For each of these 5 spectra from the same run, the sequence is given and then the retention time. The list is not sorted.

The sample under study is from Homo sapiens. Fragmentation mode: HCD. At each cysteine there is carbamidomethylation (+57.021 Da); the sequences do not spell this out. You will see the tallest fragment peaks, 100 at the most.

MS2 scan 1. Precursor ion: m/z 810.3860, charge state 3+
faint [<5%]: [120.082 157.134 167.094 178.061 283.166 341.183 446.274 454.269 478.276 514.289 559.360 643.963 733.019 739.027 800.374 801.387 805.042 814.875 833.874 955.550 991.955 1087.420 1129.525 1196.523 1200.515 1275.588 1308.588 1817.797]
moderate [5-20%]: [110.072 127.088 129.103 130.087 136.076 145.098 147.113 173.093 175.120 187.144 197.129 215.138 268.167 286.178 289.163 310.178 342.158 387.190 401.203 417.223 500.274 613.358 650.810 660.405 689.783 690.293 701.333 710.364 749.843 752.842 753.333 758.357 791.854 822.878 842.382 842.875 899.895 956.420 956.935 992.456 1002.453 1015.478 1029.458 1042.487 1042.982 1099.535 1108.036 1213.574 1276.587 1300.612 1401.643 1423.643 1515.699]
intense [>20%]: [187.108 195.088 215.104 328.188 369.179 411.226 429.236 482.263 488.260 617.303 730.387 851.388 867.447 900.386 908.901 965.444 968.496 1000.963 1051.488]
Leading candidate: DVITAIDGENTSNMTHLEAQNR [99%]
Fragment assignments: y16++ 908.901; b2+ 215.104; y17++ 965.444; y19++ 1051.488; y15++ 851.388; a2+ 187.108; y18++ 1000.963; b5-H2O+ 482.263; y5+ 617.303; b4-H2O+ 411.226; y7+ 867.447; y6+ 730.387; y4+ 488.260; y8+ 968.496; y16-NH3++ 900.386; b3+ 328.188; b4+ 429.236; y13++ 758.357; int IT 215.138; b5+ 500.274; y9+ 1099.535; y11+ 1300.612; y20++ 1108.036; int ITA-H2O 268.167; y15-NH3++ 842.875; y19-NH3++ 1042.982; y17-NH3++ 956.935; y18-NH3++ 992.456; int IT-H2O 197.129; y12++ 701.333; int IT-CO 187.144; y16-H2O++ 899.895; y11++ 650.810; int TAID 401.203; y3+ 417.223; y10+ 1213.574; y19-H2O++ 1042.487; imm H 110.072; y2+ 289.163; int TA 173.093; y1+ 175.120; b3-H2O+ 310.178; y14++ 822.878; y13-NH3++ 749.843; y15-H2O++ 842.382; b6+ 613.358; int TA-CO 145.098; y13+ 1515.699; int ITA 286.178; y20+++ 739.027; y18-H2O++ 991.955
Eluted at 35.4 min

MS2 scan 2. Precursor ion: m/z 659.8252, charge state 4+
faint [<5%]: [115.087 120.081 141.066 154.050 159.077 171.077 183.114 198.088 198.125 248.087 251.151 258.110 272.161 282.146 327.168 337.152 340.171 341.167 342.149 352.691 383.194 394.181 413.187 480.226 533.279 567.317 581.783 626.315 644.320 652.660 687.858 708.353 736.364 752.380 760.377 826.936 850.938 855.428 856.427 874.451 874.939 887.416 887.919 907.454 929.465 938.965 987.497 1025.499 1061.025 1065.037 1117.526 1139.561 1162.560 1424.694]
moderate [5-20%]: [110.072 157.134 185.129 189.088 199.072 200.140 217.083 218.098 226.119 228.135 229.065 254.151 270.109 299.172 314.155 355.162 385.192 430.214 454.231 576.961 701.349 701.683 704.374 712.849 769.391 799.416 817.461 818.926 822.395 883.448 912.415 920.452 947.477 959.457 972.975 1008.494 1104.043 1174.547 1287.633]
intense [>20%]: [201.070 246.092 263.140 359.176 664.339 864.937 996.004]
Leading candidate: MNLASEPQEVLHIGSAHNRSAMPF [99%]
Fragment assignments: b2+ 246.092; y2+ 263.140; y18+++ 664.339; y18++ 996.004; b3+ 359.176; b2-NH3+ 229.065; int NL-CO 200.140; int PQ 226.119; y16++ 883.448; y11+ 1174.547; int NL 228.135; int LA-CO 157.134; int SE-CO 189.088; int EPQ 355.162; int SE 217.083; int LA 185.129; y13++ 712.849; y20++ 1104.043; int PQEV 454.231; y14++ 769.391; int NLA 299.172; int PQEVLH 704.374; y15++ 818.926; y7+ 822.395; a2+ 218.098; imm H 110.072; y8+ 959.457; y17++ 947.477; y12+ 1287.633; int SE-H2O 199.072; int LAS-H2O 254.151; b4+ 430.214; b3-NH3+ 342.149; int AS-H2O 141.066; y17-NH3++ 938.965; y3+ 394.181; y21++ 1139.561; int PQEVL 567.317; b4-NH3+ 413.187; int LAS 272.161; y12++ 644.320; int LH 251.151; y13+ 1424.694; int AS 159.077; y6+ 708.353; y8++ 480.226; int PQ-CO 198.125; y16-H2O++ 874.451; imm F 120.081; y18-NH3++ 987.497; int EPQ-H2O 337.152; y10+ 1117.526; int QE 258.110; y16-NH3++ 874.939; y20+++ 736.364; b3-H2O+ 341.167
Eluted at 40.1 min

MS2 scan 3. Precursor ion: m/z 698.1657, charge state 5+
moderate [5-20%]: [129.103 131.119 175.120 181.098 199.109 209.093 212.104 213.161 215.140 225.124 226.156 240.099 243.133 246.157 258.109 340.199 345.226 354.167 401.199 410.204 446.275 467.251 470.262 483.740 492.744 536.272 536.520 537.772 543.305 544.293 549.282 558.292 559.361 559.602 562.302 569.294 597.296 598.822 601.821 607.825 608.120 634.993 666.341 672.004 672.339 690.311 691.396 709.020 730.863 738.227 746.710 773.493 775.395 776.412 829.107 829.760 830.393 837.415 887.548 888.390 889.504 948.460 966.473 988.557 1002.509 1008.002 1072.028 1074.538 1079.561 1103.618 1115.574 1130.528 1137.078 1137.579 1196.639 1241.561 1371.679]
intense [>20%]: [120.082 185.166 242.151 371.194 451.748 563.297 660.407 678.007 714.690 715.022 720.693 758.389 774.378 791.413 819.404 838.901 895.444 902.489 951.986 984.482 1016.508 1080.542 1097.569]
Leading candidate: EPPKQSTSFLVLQEILESEEKGDPNKPSGFR [99%]
Fragment assignments: y5+ 563.297; y8++ 451.748; y16++ 895.444; y20+++ 758.389; y15++ 838.901; y18++ 1016.508; b9-H2O+ 984.482; imm F 120.082; y14++ 774.378; y8+ 902.489; y17++ 951.986; b10-H2O+ 1097.569; y19+++ 720.693; int LQ 242.151; y21+++ 791.413; y18+++ 678.007; int LQE 371.194; int LV-CO 185.166; y19++ 1080.542; b11-H2O+ 1196.639; b8-H2O+ 837.415; y16+++ 597.296; int LV 213.161; y17+++ 634.993; int QE 258.109; b10-H2O++ 549.282; y19-NH3++ 1072.028; y20++ isotope 1137.579; int EI-CO 215.140; b2-H2O+ 209.093; b11-H2O++ 598.822; b10+ 1115.574; b5-H2O+ 562.302; b10++ 558.292; int EI 243.133; y15-NH3++ 830.393; y12++ 666.341; y10+ 1074.538; y11++ 601.821; int EI-H2O 225.124; y18-NH3++ 1008.002; y13++ 730.863; int VLQE 470.262; b9-H2O++ 492.744; y20++ 1137.078; y1+ 175.120; y22+++ 829.107; int PK 226.156; a2+ 199.109; b11++ 607.825; int PNK 340.199; y15+++ 559.602; int PN 212.104; y6+ 691.396; y10++ 537.772; int QE-H2O 240.099
Eluted at 43.9 min

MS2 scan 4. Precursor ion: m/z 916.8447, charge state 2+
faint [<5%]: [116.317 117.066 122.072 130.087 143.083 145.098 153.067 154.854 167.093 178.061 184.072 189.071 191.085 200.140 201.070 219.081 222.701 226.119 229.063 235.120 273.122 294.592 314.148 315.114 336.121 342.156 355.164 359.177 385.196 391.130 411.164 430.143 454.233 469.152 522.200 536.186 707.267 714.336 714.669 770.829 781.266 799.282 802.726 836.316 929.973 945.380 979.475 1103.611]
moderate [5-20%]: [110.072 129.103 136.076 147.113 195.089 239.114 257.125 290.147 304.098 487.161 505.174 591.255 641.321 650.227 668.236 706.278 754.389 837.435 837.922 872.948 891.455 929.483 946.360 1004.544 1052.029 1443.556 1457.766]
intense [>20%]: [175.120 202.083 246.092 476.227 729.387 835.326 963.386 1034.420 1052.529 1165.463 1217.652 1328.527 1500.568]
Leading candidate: GGSMGDYMAQEDDWDR [99%]
Fragment assignments: y8+ 1034.420; y9+ 1165.463; y10+ 1328.527; y12+ 1500.568; y7+ 963.386; y6+ 835.326; y1+ 175.120; y3+ 476.227; b3+ 202.083; y4+ 591.255; y5+ 706.278; y7-NH3+ 946.360; b6-H2O+ 487.161; y11+ 1443.556; imm Y 136.076; int MGD 304.098; b7-H2O+ 650.227; b7+ 668.236; b6+ 505.174; y2+ 290.147; y7-H2O+ 945.380; b4-H2O+ 315.114; b8-H2O+ 781.266; int GDY 336.121; b8+ 799.282; int SM-H2O 201.070; int SMGD 391.130; b3-H2O+ 184.072; int SM-CO 191.085; y2-NH3+ 273.122; int SM 219.081; int MG 189.071
Eluted at 33.4 min

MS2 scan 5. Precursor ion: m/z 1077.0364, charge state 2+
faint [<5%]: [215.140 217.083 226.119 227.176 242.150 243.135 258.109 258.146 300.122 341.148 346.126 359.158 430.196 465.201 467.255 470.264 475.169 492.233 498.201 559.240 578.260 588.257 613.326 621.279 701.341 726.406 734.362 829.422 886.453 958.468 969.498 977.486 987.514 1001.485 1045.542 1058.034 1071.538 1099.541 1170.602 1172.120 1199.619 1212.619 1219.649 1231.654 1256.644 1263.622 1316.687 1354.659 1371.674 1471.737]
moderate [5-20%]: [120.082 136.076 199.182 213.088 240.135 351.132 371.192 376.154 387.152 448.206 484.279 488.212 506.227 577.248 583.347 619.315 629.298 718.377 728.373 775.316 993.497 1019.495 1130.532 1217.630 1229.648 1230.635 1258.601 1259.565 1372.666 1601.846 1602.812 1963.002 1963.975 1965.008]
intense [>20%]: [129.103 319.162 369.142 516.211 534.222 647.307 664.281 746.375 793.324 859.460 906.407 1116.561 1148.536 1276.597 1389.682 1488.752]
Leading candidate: Q(deam)STSFLVLQEILESEEKGD [99%]
Fragment assignments: b6-H2O+ 647.307; b7-H2O+ 746.375; b5-H2O+ 534.222; y12+ 1389.682; y6+ 664.281; y7+ 793.324; y8+ 906.407; y13+ 1488.752; y11+ 1276.597; b10-H2O+ 1116.561; y10+ 1148.536; b8-H2O+ 859.460; y3+ 319.162; y9+ 1019.495; b4-H2O+ 387.152; y14+ 1601.846; y4+ 448.206; imm F 120.082; y11-NH3+ 1259.565; int EK-H2O 240.135; b11-H2O+ 1229.648; y5+ 577.248; int LQE 371.192; b17+ 1963.002; b11-NH3+ 1230.635; int LQEI 484.279; int IL-CO 199.182; y7-H2O+ 775.316; y12-NH3+ 1372.666; y10-H2O+ 1130.532; int QE 258.109; int EI 243.135; y9-H2O+ 1001.485; int EK 258.146; int LQ 242.150; y12-H2O+ 1371.674; int VLQE 470.264; b3-H2O+ 300.122; int ESE 346.126; int IL 227.176; b9-H2O+ 987.514; int EI-CO 215.140; y4-H2O+ 430.196; y5-H2O+ 559.240; b2+ 217.083; int ESEE 475.169
Eluted at 54.1 min